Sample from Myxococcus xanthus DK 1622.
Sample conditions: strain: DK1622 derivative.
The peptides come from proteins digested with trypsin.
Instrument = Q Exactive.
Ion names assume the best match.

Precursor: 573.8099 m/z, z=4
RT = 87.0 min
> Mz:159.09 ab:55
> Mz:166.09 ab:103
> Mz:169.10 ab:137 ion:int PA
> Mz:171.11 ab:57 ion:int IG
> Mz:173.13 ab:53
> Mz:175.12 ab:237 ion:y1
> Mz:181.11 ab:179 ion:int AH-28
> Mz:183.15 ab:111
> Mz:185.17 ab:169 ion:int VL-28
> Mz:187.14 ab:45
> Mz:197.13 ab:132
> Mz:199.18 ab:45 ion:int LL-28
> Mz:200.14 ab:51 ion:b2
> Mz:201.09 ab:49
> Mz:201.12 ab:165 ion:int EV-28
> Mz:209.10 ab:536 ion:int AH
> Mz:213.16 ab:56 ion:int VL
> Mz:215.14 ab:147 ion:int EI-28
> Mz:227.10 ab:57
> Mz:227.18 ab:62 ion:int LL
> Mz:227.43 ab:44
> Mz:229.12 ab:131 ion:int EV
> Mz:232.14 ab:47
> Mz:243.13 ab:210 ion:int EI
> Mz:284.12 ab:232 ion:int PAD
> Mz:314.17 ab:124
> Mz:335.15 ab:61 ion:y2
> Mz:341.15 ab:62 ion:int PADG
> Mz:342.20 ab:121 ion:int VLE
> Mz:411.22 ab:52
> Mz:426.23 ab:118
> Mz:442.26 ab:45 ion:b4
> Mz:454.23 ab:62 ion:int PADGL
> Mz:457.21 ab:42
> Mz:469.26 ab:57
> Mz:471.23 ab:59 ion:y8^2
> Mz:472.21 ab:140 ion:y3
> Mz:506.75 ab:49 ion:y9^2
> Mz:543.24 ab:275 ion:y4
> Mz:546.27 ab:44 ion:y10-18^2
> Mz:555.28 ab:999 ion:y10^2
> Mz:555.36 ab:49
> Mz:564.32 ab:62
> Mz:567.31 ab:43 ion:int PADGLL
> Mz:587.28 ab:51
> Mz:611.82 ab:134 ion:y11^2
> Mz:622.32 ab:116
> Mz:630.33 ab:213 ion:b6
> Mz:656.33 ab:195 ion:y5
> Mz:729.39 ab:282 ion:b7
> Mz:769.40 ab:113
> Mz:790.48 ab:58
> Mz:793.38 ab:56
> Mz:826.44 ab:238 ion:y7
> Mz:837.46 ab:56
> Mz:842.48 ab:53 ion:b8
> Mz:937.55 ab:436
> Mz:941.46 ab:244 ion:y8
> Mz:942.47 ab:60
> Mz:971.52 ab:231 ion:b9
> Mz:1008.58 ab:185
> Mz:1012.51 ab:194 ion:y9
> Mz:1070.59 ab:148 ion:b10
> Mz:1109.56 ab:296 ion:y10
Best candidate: AKEIGMVLEVLPADGLLAHC(cam)R
Confidence: 99%
Mods: carbamidomethylation on C20; Formula: C100H170N28O29S2; Theoretical neutral mass: 2291.2130 Da; Bond coverage: 16 of 20; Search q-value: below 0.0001; Precursor neutral mass: 2291.210 Da; Order not fixed by the main ion series: A1-K2, E3-I4, G5-M6, G15-L16